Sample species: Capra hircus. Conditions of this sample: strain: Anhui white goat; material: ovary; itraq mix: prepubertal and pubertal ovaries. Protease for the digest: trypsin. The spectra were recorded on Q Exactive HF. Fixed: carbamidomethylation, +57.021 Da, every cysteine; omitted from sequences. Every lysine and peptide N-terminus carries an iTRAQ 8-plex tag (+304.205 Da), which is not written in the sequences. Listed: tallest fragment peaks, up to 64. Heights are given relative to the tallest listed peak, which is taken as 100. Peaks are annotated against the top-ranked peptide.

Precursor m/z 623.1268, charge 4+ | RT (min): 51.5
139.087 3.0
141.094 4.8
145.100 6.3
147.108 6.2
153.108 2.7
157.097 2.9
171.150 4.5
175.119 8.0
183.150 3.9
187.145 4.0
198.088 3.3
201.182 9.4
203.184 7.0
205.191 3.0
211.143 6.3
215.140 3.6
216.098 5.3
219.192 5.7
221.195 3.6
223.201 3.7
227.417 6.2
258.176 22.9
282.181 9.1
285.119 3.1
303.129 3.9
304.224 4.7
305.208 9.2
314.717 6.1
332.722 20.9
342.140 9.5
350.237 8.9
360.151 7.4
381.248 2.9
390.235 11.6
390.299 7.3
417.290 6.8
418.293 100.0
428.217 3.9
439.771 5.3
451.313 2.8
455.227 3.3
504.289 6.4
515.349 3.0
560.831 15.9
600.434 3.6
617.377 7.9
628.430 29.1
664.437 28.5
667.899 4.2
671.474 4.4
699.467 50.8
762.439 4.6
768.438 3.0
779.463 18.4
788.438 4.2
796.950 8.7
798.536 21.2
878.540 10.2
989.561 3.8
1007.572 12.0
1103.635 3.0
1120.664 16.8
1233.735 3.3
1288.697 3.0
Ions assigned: y1 175.119; y3 664.437; y3++ 332.722; y4 779.463; y4++ 390.235; y5 878.540; y5++ 439.771; y6 1007.572; y6++ 504.289; y7 1120.664; y7++ 560.831; y8 1233.735; y8++ 617.377; y9++ 667.899; y11++ 768.438; y12++ 796.950; b1 418.293; b2 515.349; b3 628.430; b4 699.467; b5 798.536; y4-NH3 762.439; y6-H2O 989.561; y7-NH3 1103.635; y12-NH3++ 788.438; a1 390.299; a3 600.434; a4 671.474; int VG 157.097; int PL-CO 183.150; int TI-CO 187.145; int NT-H2O 198.088; int PL 211.143; int TI 215.140; int NT 216.098; int PLA 282.181; int SNT-H2O 285.119; int SNT 303.129; int GSNT 360.151; int PLAV 381.248
Matches:
1. LPLAVVGSNTIIEVN[+0.9840]GKR | high, 99%
Elemental formula: C97[13C]14H193N29[15N]2O32; Explained intensity: 76%; Cleavages seen: 15 of 17